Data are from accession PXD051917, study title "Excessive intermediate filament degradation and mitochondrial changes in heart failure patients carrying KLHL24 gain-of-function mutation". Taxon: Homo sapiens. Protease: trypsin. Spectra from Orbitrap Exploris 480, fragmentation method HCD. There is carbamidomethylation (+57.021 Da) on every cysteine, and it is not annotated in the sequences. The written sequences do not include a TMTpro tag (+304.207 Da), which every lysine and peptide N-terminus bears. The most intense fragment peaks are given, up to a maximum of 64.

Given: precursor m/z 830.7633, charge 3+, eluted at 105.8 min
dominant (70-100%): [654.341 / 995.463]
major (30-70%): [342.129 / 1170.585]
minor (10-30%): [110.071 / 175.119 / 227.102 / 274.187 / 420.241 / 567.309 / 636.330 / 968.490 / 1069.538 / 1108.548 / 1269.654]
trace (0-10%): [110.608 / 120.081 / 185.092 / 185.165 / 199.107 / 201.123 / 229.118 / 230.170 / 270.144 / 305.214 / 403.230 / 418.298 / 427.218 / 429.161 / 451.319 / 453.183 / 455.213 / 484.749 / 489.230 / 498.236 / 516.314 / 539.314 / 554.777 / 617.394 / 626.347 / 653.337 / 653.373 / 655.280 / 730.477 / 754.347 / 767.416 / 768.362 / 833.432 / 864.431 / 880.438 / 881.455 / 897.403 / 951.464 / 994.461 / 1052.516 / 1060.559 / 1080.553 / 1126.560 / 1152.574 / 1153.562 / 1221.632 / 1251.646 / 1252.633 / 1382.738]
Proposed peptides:
1. DFSPEDIIVTTSNNHIEVR, probability 99%
Formula: C102[13C]7H173N27[15N]2O37
Calculated mass: 2489.2723 Da
Precursor error: -1.7 ppm
Cleavages seen: 17 of 18
Species: Homo sapiens
Precursor neutral mass: 2489.268 Da
Peaks accounted for: 110.07 = Imm-H; 120.08 = Imm-F; 175.12 = y1; 185.09 = int. SP; 199.11 = int. PE-CO; 201.12 = int. VT; 227.10 = int. PE; 229.12 = int. DI; 274.19 = y2; 305.21 = cleaved tag; 342.13 = int. PED; 403.23 = y3; 420.24 = b1; 429.16 = int. SPED; 453.18 = int. SNNH; 455.21 = int. PEDI; 484.75 = y8++; 516.31 = y4; 539.31 = a2; 567.31 = b2; 626.35 = a3; 636.33 = b3-H2O; 653.37 = y5; 654.34 = b3; 767.42 = y6; 864.43 = y7-NH3; 880.44 = b5; 881.46 = y7; 951.46 = y8-NH3; 968.49 = y8; 995.46 = b6; 1052.52 = y9-NH3; 1069.54 = y9; 1080.55 = a7; 1108.55 = b7; 1152.57 = y10-H2O; 1153.56 = y10-NH3; 1170.59 = y10; 1221.63 = b8; 1251.65 = y11-H2O; 1252.63 = y11-NH3; 1269.65 = y11; 1382.74 = y12